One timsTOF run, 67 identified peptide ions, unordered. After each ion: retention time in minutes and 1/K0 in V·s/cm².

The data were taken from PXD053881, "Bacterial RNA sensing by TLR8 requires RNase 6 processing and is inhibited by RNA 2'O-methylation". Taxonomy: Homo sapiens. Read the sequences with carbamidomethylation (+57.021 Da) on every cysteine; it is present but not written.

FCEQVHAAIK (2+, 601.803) RT 18.4 min; 1/K0 = 0.907
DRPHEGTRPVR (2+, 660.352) RT 2.7 min; 1/K0 = 0.933
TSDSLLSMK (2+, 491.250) RT 33.9 min; 1/K0 = 0.835
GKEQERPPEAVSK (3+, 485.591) RT 6.2 min; 1/K0 = 0.713
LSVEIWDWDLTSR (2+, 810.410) RT 87.1 min; 1/K0 = 1.052
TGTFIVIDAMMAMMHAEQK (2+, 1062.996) RT 92.7 min; 1/K0 = 1.313
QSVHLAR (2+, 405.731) RT 7.4 min; 1/K0 = 0.765
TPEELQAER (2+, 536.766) RT 12.1 min; 1/K0 = 0.859
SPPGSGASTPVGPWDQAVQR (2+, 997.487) RT 55.2 min; 1/K0 = 1.133
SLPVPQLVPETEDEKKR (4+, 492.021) RT 47.6 min; 1/K0 = 0.781
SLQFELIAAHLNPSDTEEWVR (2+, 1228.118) RT 84.9 min; 1/K0 = 1.343
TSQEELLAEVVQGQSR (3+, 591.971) RT 70.1 min; 1/K0 = 0.890
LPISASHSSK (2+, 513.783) RT 7.4 min; 1/K0 = 0.875
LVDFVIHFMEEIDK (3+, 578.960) RT 91.5 min; 1/K0 = 0.839
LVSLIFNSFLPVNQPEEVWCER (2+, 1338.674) RT 92.4 min; 1/K0 = 1.344
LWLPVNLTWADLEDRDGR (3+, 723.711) RT 88.1 min; 1/K0 = 0.997
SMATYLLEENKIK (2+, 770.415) RT 55.0 min; 1/K0 = 1.078
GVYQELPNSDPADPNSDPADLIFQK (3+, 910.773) RT 80.0 min; 1/K0 = 0.964
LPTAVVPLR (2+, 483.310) RT 49.2 min; 1/K0 = 0.809
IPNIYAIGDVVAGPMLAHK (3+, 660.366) RT 84.7 min; 1/K0 = 0.954
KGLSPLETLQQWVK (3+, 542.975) RT 80.1 min; 1/K0 = 0.800
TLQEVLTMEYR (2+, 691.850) RT 66.5 min; 1/K0 = 0.968
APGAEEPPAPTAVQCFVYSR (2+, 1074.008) RT 67.7 min; 1/K0 = 1.183
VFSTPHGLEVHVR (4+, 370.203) RT 36.1 min; 1/K0 = 0.744
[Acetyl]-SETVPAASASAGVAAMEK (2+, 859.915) RT 59.8 min; 1/K0 = 1.200
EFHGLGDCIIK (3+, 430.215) RT 46.1 min; 1/K0 = 0.735
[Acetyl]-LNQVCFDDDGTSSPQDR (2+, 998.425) RT 48.8 min; 1/K0 = 1.121
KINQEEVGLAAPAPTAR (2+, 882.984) RT 31.0 min; 1/K0 = 1.113
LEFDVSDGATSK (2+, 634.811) RT 40.9 min; 1/K0 = 0.942
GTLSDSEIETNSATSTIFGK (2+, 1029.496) RT 66.3 min; 1/K0 = 1.157
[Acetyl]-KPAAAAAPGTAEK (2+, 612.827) RT 15.7 min; 1/K0 = 0.903
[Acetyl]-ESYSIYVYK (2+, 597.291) RT 57.7 min; 1/K0 = 0.923
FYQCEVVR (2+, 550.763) RT 24.6 min; 1/K0 = 0.863
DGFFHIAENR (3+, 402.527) RT 46.0 min; 1/K0 = 0.727
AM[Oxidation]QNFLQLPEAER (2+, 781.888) RT 61.0 min; 1/K0 = 1.003
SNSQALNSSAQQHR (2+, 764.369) RT 4.3 min; 1/K0 = 1.036
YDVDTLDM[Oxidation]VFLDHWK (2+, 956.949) RT 85.0 min; 1/K0 = 1.194
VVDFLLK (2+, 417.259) RT 58.4 min; 1/K0 = 0.762
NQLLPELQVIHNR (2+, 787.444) RT 61.3 min; 1/K0 = 1.064
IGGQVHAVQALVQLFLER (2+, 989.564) RT 91.5 min; 1/K0 = 1.302
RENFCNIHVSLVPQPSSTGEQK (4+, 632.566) RT 49.2 min; 1/K0 = 0.886
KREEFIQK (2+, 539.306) RT 5.8 min; 1/K0 = 0.853
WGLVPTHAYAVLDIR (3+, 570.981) RT 77.6 min; 1/K0 = 0.825
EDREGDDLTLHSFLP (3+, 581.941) RT 73.4 min; 1/K0 = 0.799
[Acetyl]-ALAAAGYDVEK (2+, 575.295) RT 38.3 min; 1/K0 = 0.924
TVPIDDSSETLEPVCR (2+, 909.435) RT 49.6 min; 1/K0 = 1.083
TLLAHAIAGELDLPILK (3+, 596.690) RT 85.4 min; 1/K0 = 0.855
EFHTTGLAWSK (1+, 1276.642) RT 37.0 min; 1/K0 = 1.549
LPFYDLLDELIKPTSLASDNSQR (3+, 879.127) RT 93.3 min; 1/K0 = 0.976
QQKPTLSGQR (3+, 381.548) RT 5.8 min; 1/K0 = 0.730
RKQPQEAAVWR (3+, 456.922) RT 9.0 min; 1/K0 = 0.820
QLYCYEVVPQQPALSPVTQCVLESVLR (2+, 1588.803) RT 91.6 min; 1/K0 = 1.465
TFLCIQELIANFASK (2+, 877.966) RT 94.1 min; 1/K0 = 1.112
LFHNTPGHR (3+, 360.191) RT 5.6 min; 1/K0 = 0.685
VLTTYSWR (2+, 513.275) RT 55.0 min; 1/K0 = 0.800
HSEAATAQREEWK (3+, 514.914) RT 7.2 min; 1/K0 = 0.824
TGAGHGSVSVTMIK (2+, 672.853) RT 33.5 min; 1/K0 = 0.985
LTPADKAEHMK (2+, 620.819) RT 7.5 min; 1/K0 = 0.941
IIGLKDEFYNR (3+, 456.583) RT 47.0 min; 1/K0 = 0.779
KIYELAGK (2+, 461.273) RT 12.4 min; 1/K0 = 0.805
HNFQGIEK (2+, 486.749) RT 8.3 min; 1/K0 = 0.838
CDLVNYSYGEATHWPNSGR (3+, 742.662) RT 60.5 min; 1/K0 = 0.959
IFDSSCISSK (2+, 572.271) RT 28.3 min; 1/K0 = 0.885
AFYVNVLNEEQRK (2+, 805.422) RT 48.7 min; 1/K0 = 1.074
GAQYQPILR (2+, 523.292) RT 28.7 min; 1/K0 = 0.845
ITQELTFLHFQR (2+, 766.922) RT 65.9 min; 1/K0 = 1.044
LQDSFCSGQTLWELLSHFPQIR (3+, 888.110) RT 93.4 min; 1/K0 = 0.959